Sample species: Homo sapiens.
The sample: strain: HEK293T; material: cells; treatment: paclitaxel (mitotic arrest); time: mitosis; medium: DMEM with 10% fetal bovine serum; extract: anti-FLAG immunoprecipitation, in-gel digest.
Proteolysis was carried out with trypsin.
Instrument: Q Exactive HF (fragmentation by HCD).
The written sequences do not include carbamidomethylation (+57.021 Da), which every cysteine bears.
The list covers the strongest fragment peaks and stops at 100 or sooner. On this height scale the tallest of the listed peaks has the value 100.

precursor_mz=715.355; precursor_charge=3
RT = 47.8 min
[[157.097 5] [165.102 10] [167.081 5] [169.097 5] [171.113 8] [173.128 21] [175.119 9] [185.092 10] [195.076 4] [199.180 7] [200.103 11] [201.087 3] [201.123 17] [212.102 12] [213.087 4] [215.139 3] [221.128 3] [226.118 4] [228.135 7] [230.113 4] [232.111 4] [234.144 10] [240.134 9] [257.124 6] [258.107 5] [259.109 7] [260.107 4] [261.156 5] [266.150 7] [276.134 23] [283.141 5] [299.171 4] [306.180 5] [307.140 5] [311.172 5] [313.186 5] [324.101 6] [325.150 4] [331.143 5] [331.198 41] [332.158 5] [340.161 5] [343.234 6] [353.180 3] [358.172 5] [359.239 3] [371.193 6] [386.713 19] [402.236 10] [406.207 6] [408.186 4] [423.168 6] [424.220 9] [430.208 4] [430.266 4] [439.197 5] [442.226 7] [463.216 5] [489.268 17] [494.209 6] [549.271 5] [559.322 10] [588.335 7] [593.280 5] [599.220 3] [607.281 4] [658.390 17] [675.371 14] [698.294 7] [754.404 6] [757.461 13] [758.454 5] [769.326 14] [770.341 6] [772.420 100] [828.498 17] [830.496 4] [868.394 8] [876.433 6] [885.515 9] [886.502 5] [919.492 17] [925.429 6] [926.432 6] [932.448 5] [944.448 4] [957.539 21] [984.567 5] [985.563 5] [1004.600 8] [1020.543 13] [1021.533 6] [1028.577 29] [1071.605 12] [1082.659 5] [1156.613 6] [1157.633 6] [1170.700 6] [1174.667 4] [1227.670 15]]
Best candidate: FQYCVAVGAQTFPSVSAPSK 0.99
Modified residues: only the fixed ones | Molecular formula: C97H146N24O29S | Explained intensity: 44% | Bond coverage: 16 of 19 | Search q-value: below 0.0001 | From protein: Double-stranded RNA-specific adenosine deaminase (ADAR, P55265) | Position in protein: 646-665 | Organism: Homo sapiens | Observed mass: 2143.043 Da | Order not fixed by the main ion series: F1-Q2, A9-Q10, S19-K20
Matched peaks:
mz,ion
234.144,y2
331.198,y3
402.236,y4
489.268,y5
588.335,y6
675.371,y7
772.420,y8
386.713,y8(2+)
919.492,y9
1020.543,y10
276.134,b2
439.197,b3
599.220,b4
698.294,b5
769.326,b6
868.394,b7
925.429,b8
313.186,y3-18
157.097,y3-18(2+)
754.404,y8-18
259.109,b2-17
228.135,internal AVG
257.124,internal GAQ
299.171,internal AVGA
331.143,internal CVA
332.158,internal FPS
358.172,internal GAQT
371.193,internal PSVS
423.168,internal YCV
494.209,internal YCVA
926.432,b8 iso1